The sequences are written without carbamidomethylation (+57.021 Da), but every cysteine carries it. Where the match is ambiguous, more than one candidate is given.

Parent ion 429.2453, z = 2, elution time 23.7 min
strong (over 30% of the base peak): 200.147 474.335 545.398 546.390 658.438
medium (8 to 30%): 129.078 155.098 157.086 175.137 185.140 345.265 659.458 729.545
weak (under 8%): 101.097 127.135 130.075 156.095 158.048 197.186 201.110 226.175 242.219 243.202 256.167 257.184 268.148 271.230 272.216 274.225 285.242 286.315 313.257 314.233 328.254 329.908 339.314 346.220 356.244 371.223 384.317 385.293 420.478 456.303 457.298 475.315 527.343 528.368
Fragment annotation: -
Putative peptide: GAALAEAVR (low, 60%)
Precursor neutral mass: 856.476 Da

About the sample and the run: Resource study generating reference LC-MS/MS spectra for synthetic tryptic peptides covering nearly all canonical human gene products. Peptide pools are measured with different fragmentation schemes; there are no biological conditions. Sample details: run type: standard. Method used for fragmentation: HCD. Source: synthetic peptides.